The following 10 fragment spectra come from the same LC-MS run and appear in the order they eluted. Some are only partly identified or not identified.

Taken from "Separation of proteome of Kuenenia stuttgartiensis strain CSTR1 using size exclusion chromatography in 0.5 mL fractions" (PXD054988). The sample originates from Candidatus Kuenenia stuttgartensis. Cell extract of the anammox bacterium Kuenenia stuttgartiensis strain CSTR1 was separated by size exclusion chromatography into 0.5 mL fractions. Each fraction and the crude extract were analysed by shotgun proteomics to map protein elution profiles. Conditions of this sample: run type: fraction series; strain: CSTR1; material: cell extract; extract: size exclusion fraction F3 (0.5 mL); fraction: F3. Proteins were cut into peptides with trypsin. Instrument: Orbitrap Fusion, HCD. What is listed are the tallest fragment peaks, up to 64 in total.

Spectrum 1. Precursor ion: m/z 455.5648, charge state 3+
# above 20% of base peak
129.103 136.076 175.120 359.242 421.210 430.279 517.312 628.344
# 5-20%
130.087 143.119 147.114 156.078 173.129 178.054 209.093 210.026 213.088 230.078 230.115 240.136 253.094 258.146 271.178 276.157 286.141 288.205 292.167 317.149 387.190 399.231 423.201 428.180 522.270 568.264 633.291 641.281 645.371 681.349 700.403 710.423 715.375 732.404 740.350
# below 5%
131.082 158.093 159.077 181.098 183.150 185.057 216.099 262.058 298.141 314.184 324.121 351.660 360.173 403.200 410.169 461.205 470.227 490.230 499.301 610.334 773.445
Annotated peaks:
131.08  int. SA-28
136.08  imm. Y
158.09  y1-17
159.08  int. SA
175.12  y1
213.09  int. PD
216.10  int. SQ
230.12  int. SAA
240.14  int. KE-18
258.15  int. KE
271.18  y2-17
288.21  y2
292.17  b2
314.18  y6-18^2
317.15  b5^2
351.66  b6-18^2
359.24  y3
403.20  b3-18
421.21  b3
428.18  int. PDSQ
430.28  y4
470.23  int. KEPD
499.30  y5-18
517.31  y5
628.34  y6-17
633.29  b5
645.37  y6
715.38  y7-17
732.40  y7
Rank 1: YKEPDSQSAAIR, probability 99%
Modified residues: none; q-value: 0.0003

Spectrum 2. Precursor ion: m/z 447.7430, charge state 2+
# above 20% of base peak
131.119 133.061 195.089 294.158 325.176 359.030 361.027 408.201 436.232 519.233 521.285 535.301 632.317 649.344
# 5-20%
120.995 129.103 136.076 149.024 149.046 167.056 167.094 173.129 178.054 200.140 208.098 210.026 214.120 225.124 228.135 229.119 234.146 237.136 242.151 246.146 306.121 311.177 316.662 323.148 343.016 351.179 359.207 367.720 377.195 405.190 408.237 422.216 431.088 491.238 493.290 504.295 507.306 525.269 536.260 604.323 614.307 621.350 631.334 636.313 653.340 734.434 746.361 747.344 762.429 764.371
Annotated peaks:
133.06  y1
225.12  b2-17
228.14  y2-18
229.12  y2-17
242.15  b2
246.15  y2
294.16  int. GHV
316.66  b6-17^2
323.15  int. QGH
325.18  b6^2
351.18  int. HVN
408.20  int. GHVN
408.24  a4
422.22  int. QGHV
436.23  b4
507.31  a5
535.30  b5
621.35  a6
631.33  b6-18
632.32  b6-17
636.31  y6-17
649.34  b6
653.34  y6
734.43  a7
762.43  b7
764.37  y7-17
Rank 1: LQGHVNIN, probability 98%
Modified residues: none; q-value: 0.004

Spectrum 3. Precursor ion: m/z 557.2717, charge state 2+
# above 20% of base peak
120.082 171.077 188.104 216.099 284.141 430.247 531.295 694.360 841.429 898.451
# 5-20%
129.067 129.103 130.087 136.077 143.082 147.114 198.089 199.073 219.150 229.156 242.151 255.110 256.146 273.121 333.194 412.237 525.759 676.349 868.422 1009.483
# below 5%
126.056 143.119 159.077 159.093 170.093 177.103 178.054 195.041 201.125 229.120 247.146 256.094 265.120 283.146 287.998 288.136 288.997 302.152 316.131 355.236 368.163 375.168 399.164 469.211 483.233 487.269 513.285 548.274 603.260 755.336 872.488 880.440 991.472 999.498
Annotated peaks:
120.08  imm. F
129.10  y1-18
130.09  y1-17
136.08  imm. Y
147.11  y1
159.08  int. TG
159.09  imm. W
188.10  a2
198.09  b2-18
199.07  b2-17
216.10  b2
255.11  b3-18
256.09  b3-17
256.15  int. PW-28
265.12  int. YT
273.12  b3
284.14  int. PW
333.19  y2
368.16  int. GFY
412.24  y3-18
430.25  y3
469.21  int. TGFY
513.29  y4-18
531.30  y4
548.27  parent-18^2
676.35  y5-18
694.36  y5
841.43  y6
880.44  y7-18
898.45  y7
999.50  y8
Rank 1: NTGFYTPWK, probability 99%
Modified residues: none; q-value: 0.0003; From protein: S-layer protein (KsCSTR_09970, A0A6G7GLF5); Species: Kuenenia stuttgartiensis

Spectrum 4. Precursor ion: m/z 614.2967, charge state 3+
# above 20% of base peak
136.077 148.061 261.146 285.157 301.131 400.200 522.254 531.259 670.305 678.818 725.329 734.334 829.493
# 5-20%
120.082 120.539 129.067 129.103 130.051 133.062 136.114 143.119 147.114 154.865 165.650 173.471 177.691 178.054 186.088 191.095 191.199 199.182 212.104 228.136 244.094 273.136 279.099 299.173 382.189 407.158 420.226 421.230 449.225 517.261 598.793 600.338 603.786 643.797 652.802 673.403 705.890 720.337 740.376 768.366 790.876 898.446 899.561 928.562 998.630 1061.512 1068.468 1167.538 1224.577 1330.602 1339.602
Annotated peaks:
130.05  y1-18
136.08  imm. Y
148.06  y1
244.09  int. DQ
261.15  y2
273.14  a2
279.10  int. YD
301.13  b2
382.19  b3-18
400.20  b3
407.16  int. YDQ
522.25  b9-18^2
531.26  b9^2
603.79  b10-18^2
670.31  b11^2
725.33  b12-18^2
734.33  b12^2
740.38  b6
790.88  b13^2
898.45  b8
1061.51  b9
1224.58  b10
1339.60  b11
Rank 1: HYVKPDGTYYDQLLE, probability 99%
Modified residues: none; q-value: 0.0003; From protein: Putative hydroxylamine oxidoreductase hao (hao, Q1Q5N7); Species: Kuenenia stuttgartiensis

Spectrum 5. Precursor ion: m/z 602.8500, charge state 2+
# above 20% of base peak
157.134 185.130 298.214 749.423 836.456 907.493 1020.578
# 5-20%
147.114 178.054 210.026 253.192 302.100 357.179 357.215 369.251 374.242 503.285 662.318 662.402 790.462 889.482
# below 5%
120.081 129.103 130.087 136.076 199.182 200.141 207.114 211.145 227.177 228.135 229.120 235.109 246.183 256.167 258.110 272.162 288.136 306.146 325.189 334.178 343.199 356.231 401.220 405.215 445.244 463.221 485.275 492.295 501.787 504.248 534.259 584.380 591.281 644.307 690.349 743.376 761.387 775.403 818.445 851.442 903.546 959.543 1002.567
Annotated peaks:
120.08  imm. F
129.10  y1-18
130.09  y1-17
147.11  y1
157.13  a2
185.13  b2
199.18  int. LI-28
200.14  int. QV-28
207.11  int. SF-28
227.18  int. LI
228.14  int. QV
229.12  int. VE
235.11  int. SF
246.18  y2
258.11  int. EQ
272.16  int. IAS
288.14  int. ASF-18
298.21  b3
306.15  int. ASF
334.18  int. SFV
356.23  y3-18
357.18  int. VEQ
357.22  y3-17
369.25  b4
374.24  y3
405.22  int. ASFV
445.24  y8-18^2
463.22  int. SFVE
485.28  y4-18
501.79  y9-18^2
503.29  y4
504.25  int. FVEQ
749.42  y6
818.45  y7-18
836.46  y7
889.48  y8-18
907.49  y8
1002.57  y9-18
1020.58  y9
Rank 1: ALIASFVEQVK, probability 99%
Modified residues: none; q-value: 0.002; From protein: Putative K(+)-stimulated pyrophosphate-energized sodium pump (ppa, Q1PZR6); Species: Kuenenia stuttgartiensis

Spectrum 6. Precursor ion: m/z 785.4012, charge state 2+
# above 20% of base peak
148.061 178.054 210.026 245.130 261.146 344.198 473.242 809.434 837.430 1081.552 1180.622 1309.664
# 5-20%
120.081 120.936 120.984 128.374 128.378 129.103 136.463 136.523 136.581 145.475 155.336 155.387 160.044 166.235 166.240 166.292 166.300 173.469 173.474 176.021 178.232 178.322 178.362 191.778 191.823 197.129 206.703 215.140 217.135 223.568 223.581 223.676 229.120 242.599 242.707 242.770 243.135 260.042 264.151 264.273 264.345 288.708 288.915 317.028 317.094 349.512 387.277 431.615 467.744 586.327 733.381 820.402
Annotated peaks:
120.08  imm. F
148.06  y1
243.14  y2-18
261.15  y2
344.20  int. PFV
467.74  b9^2
473.24  int. PFVE
586.33  int. PFVEI
733.38  y6
809.43  a8
820.40  b8-17
837.43  b8
1081.55  b10
1180.62  b11
1309.66  b12
Rank 1: KNYGFGGIPFVEIE, probability 90%
Modified residues: none; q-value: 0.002; From protein: Small ribosomal subunit protein uS3 (rpsC, Q1Q151); Species: Kuenenia stuttgartiensis

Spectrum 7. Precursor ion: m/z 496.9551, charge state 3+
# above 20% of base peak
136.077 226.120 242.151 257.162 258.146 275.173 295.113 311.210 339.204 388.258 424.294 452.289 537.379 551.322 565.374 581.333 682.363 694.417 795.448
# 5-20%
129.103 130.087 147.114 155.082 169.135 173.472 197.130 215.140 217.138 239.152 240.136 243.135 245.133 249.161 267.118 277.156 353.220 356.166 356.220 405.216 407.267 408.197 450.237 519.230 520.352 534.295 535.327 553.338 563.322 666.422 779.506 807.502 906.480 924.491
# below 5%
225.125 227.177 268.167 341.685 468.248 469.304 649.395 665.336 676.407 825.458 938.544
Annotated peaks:
129.10  y1-18
130.09  y1-17
136.08  imm. Y
147.11  y1
155.08  int. PG
215.14  int. IE-28
217.14  int. LM-28
225.13  int. IE-18
226.12  int. PGA
227.18  int. LI
242.15  int. IQ
243.14  int. IE
245.13  int. LM
249.16  int. YI-28
257.16  y2-18
258.15  y2-17
267.12  int. MY-28
268.17  b3
275.17  y2
277.16  int. YI
295.11  int. MY
311.21  a4
339.20  b4
341.69  y5^2
356.22  int. LIE
388.26  y3
405.22  int. YIQ
408.20  int. LMY
424.29  a5
452.29  b5
469.30  int. LIEL
534.30  y4-17
537.38  a6
551.32  y4
565.37  b6
581.33  int. PGALIE
665.34  y5-17
666.42  a7
676.41  b7-18
682.36  y5
694.42  b7
779.51  a8
795.45  y6
807.50  b8
906.48  y7-18
924.49  y7
938.54  b9
Rank 1: LPGALIELMYIQK, probability 98%
Modified residues: none; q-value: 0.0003

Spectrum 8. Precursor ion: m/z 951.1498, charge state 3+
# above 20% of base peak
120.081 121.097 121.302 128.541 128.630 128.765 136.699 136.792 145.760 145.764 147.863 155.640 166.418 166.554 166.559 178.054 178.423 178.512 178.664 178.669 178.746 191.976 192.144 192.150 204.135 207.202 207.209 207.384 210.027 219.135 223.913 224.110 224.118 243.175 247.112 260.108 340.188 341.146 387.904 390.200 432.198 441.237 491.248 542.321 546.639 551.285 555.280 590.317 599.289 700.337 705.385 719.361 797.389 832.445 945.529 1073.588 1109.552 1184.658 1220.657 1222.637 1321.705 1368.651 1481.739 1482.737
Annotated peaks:
120.08  imm. F
204.14  y2
390.20  y4
491.25  y5
590.32  y6
719.36  y7
832.45  y8
945.53  y9
1073.59  y10
1220.66  y11
1321.71  y12
Rank 1: GYDGSAITLGGPTGPSVTFQILEVTADGK, probability 90%
Modified residues: none; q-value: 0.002; From protein: S-layer protein (KsCSTR_09970, A0A6G7GLF5); Species: Kuenenia stuttgartiensis

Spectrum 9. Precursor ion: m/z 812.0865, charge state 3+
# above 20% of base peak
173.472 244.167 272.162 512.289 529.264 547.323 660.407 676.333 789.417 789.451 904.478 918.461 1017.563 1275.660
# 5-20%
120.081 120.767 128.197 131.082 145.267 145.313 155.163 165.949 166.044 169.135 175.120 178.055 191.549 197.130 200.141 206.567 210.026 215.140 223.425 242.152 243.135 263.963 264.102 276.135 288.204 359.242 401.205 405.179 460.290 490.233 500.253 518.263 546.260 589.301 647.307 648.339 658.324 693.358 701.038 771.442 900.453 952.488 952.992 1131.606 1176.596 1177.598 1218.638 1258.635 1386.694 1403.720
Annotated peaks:
120.08  imm. F
131.08  a1
175.12  y1
215.14  int. LE-28
242.15  int. IQ
243.14  int. LE
244.17  a2
272.16  b2
276.14  int. QF
288.20  y2
359.24  y3
401.21  b3
405.18  int. EQF
460.29  y4
518.26  int. LEQF
529.26  b4
547.32  y5
648.34  a5
658.32  b5-18
660.41  y6
676.33  b5
693.36  y13-18^2
771.44  y7-18
789.42  b6
789.45  y7
900.45  b7-18
904.48  y8
918.46  b7
1017.56  y9
1131.61  y10
1218.64  y11
1258.64  y12-17
1275.66  y12
1386.69  y13-17
1403.72  y13
Rank 1: (+57.02)-TLEQFLEIQGSNIDELSTAIR, probability 65%

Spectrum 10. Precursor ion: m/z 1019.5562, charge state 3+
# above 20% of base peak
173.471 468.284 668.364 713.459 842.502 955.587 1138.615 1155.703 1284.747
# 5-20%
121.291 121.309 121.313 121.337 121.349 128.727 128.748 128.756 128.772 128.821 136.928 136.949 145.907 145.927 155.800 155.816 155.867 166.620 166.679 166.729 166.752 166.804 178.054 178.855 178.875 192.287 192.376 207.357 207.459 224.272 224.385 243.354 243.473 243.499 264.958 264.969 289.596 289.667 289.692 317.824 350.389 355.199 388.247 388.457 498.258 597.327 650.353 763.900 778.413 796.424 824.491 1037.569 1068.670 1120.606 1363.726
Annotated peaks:
355.20  int. PSAV
468.28  int. PSAVI
498.26  b5
650.35  b7-18
668.36  b7
713.46  y7
778.41  b9-18
796.42  b9
824.49  y8-18
842.50  y8
955.59  y9
1037.57  b11
1068.67  y10
1120.61  b12-18
1138.62  b12
1155.70  y11
1284.75  y12
1363.73  b14
Rank 1: GPELTGIGAIQTPQYFVESILEPSAVIVK, probability 90%
Modified residues: none; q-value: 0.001; From protein: Hypothetical (Diheme) protein (KsCSTR_07890, Q1PZE6); Species: Kuenenia stuttgartiensis